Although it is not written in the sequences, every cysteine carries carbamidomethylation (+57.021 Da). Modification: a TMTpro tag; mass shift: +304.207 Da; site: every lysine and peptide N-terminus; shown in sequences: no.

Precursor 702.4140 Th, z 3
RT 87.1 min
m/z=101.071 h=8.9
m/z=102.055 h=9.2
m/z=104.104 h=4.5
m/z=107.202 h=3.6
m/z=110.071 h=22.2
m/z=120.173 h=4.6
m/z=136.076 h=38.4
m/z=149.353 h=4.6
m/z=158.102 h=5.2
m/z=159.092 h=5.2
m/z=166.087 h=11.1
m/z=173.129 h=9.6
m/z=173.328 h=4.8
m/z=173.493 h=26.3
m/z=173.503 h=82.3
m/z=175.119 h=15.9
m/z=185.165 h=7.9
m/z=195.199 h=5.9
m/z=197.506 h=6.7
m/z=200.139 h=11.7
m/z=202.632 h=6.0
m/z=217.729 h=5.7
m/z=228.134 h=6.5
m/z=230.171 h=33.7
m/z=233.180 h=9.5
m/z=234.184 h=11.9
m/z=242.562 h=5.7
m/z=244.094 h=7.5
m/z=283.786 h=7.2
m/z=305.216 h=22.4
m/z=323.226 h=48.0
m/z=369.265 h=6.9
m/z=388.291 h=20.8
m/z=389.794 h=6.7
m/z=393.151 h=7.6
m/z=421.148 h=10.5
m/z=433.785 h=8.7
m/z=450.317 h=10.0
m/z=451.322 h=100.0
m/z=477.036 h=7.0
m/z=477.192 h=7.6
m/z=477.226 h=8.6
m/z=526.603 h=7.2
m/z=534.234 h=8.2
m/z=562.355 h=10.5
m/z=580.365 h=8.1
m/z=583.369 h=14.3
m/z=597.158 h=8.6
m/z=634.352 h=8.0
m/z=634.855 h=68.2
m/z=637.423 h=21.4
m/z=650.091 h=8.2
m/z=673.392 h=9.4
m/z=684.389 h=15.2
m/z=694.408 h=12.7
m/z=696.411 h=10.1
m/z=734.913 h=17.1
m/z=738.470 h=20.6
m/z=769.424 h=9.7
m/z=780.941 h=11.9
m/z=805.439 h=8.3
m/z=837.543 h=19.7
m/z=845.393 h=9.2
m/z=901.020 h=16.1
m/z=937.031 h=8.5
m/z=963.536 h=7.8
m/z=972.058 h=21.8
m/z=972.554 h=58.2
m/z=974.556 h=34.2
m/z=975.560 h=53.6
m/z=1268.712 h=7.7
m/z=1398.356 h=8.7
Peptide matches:
1. KETEGDVTSVK 0.99
Calculated monoisotopic mass: 2104.2197 Da
Precursor error: +0.2 ppm
Share of listed intensity explained: 29%
Neutral mass: 2104.220 Da
Order taken from the database: T3-D6, S9-V10
Annotation:
102.055  immonium E
305.216  cleaved tag
369.265  b(1)^2
433.785  b(2)^2
451.322  y(1)
634.855  b(6)^2
637.423  y(3)
684.389  b(7)^2
696.411  precursor-H2O^3
734.913  b(8)^2
738.470  y(4)
769.424  b(9)-H2O^2
837.543  y(5)
1268.712  b(6)

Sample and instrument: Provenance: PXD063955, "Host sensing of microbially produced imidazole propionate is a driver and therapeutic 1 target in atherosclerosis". Species sampled: Mus musculus. Cells lysed in 2% SDS/TCEP buffer with protease and phosphatase inhibitors, boiled, clarified; protein digested and analysed by LC-MS/MS on an Orbitrap Fusion, likely isobaric-labelled multiplexes with peptide fractions. Digestion: trypsin. The fragmentation method was HCD, and the measurements were made on Orbitrap Fusion.